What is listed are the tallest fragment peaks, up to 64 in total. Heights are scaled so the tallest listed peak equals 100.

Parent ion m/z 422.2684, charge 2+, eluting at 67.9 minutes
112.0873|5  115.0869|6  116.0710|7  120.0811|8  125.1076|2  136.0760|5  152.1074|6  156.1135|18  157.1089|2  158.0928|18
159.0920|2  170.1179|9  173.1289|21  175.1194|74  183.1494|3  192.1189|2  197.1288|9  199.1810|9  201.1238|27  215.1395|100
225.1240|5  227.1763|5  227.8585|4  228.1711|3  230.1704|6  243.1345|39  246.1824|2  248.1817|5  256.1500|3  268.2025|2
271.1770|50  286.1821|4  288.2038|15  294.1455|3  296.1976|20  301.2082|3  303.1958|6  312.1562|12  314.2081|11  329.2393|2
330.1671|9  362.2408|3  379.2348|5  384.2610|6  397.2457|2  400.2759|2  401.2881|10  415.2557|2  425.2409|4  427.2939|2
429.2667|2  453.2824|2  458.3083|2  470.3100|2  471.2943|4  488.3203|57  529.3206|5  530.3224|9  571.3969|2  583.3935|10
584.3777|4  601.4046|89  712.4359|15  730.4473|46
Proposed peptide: [Acetyl]-SLSILIR, weak, 45%; or [Acetyl]-SISLILR, weak, 45%
Precursor neutral mass: 842.522 Da
Assignments, assuming the first:
y1: 175.12
y2: 288.20
y3: 401.29
y5: 601.40
y5^2+: 301.21
b2: 243.13
b3: 330.17
y1-18: 157.11
y1-17: 158.09
y2-17: 271.18
y3-17: 384.26
y5-18: 583.39
y5-17: 584.38
b2-18: 225.12
b3-18: 312.16
b4-18: 425.24
a2: 215.14
int LS-28: 173.13
int IL-28: 199.18
int LS: 201.12
int IL: 227.18
int LSI-18: 296.20
int LSI: 314.21
int LSIL: 427.29
R-17 immonium: 112.09

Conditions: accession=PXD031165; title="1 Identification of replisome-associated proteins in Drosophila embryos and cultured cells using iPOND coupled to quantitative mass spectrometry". Organism: Drosophila melanogaster. EdU pulse (about 10 min) or thymidine chase (30 min), formaldehyde fixation, click biotinylation, streptavidin capture; trypsin digestion, TMT10plex labelling, MudPIT LC-MS/MS on Exploris 480 (embryos) or Q Exactive HF (S2 cells), Proteome Discoverer search results. The sample: extract: iPOND streptavidin pull-down of EdU-labelled nascent chromatin; multiplexed conditions: EdU pulse and thymidine chase replicates. The digesting enzyme was trypsin. The method of fragmentation was HCD.